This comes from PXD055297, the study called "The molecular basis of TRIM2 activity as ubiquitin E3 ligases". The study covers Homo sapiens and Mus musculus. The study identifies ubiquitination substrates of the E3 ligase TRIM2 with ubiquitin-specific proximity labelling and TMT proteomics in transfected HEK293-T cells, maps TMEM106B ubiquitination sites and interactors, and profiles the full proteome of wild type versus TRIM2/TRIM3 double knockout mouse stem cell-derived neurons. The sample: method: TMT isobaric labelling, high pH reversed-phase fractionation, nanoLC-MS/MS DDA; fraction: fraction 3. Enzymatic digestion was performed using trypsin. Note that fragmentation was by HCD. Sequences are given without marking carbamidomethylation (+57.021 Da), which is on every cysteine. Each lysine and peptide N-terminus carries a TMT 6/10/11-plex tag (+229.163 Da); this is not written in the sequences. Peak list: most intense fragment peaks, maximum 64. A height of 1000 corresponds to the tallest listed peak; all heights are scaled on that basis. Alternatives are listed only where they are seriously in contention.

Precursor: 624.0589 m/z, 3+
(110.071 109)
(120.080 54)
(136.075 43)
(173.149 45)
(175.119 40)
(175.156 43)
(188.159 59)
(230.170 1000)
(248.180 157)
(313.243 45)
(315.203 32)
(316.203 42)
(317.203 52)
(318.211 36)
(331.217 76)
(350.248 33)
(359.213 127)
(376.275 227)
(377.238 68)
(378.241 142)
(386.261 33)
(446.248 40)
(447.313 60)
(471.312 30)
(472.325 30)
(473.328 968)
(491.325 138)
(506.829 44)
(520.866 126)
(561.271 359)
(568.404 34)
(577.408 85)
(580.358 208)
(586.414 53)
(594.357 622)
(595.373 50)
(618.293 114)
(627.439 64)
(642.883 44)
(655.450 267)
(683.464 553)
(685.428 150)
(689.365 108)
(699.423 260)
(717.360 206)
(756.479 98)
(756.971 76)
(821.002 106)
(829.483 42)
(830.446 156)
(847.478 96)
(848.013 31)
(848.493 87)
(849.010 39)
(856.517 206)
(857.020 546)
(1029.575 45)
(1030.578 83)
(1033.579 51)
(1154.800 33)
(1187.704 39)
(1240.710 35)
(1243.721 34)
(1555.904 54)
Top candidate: ESDGVLKPLPK (confident, 99%)
Chemical formula: C77[13C]12H151N16[15N]3O23 | Calculated monoisotopic mass: 1869.1544 Da | Precursor error: +0.3 ppm | Share of listed intensity explained: 63% | Cleavages seen: 10 of 10 | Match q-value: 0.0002 | Order taken from the database: none
Identified fragments: 376.275 = y(1) +K; 473.328 = y(2) +P; 586.414 = y(3) +L; 683.464 = y(4) +P; 520.866 = y(5)^2+ +K; 577.408 = y(6)^2+ +L; 655.450 = y(8)^2+ +GV; 756.479 = y(10)^2+ +SD; 359.213 = b(1) +E; 446.248 = b(2) +S; 561.271 = b(3) +D; 618.293 = b(4) +G; 717.360 = b(5) +V; 830.446 = b(6) +L; 1187.704 = b(7) +K; 594.357 = b(7)^2+; 642.883 = b(8)^2+ +P; 699.423 = b(9)^2+ +L; 568.404 = y(3)-H2O; 331.217 = a(1); 689.365 = a(5); 627.439 = internal-GVLK; 230.170 = cleaved tag